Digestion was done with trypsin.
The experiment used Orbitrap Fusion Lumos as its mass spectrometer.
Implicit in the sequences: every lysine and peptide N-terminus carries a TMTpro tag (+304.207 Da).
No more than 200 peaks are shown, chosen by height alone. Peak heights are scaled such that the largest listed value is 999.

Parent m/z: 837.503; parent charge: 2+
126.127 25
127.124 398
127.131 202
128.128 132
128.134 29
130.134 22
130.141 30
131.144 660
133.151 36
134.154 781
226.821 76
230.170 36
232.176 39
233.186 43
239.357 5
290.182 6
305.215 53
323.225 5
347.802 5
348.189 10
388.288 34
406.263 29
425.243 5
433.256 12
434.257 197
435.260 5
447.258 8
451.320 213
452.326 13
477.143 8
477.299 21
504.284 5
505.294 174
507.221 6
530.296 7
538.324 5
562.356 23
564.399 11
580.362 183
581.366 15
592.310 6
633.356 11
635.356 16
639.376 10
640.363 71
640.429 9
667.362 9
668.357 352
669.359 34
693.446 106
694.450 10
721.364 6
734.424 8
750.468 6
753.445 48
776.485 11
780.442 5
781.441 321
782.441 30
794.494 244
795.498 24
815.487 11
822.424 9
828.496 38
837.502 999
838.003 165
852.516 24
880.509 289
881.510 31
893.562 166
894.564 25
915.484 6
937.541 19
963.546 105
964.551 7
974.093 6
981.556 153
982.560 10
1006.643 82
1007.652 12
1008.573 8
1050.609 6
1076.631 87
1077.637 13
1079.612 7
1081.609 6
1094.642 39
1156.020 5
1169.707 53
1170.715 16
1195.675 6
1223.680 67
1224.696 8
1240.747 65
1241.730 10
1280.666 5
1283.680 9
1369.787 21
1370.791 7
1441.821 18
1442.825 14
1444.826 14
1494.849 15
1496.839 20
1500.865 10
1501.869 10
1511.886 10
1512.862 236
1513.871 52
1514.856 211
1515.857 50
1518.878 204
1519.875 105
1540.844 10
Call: EAYIVTIEK (prob. 99%)
Modifications: only the fixed ones; Chemical formula: C65[13C]14H130N12[15N]4O22; Explained intensity: 82%; Cleavages seen: 8 of 8; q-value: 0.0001; Stretches of unproven order: none
Peak identities: 126.127 -> tag reporter, 127.124 -> tag reporter, 127.131 -> tag reporter, 128.128 -> tag reporter, 128.134 -> tag reporter, 130.134 -> tag reporter, 130.141 -> tag reporter, 131.144 -> tag reporter, 133.151 -> tag reporter, 134.154 -> tag reporter, 305.215 -> cleaved tag, 348.189 -> internal AYI, 406.263 -> a1, 434.257 -> b1, 435.260 -> b1 isotope, 447.258 -> internal AYIV, 451.320 -> y1, 452.326 -> y1 isotope, 477.299 -> a2, 505.294 -> b2, 562.356 -> y2-H2O, 580.362 -> y2, 581.366 -> y2 isotope, 640.363 -> a3, 668.357 -> b3, 669.359 -> b3 isotope, 693.446 -> y3, 694.450 -> y3 isotope, 753.445 -> a4, 776.485 -> y4-H2O, 781.441 -> b4, 782.441 -> b4 isotope, 794.494 -> y4, 795.498 -> y4 isotope, 828.496 -> prec-H2O^2, 837.502 -> prec^2, 838.003 -> prec^2 isotope, 852.516 -> a5, 880.509 -> b5, 881.510 -> b5 isotope, 893.562 -> y5, 894.564 -> y5 isotope, 963.546 -> b6-H2O, 964.551 -> b6-H2O isotope, 981.556 -> b6, 982.560 -> b6 isotope, 1006.643 -> y6, 1007.652 -> y6 isotope, 1076.631 -> b7-H2O, 1077.637 -> b7-H2O isotope, 1094.642 -> b7, 1169.707 -> y7, 1170.715 -> y7 isotope, 1223.680 -> b8, 1240.747 -> y8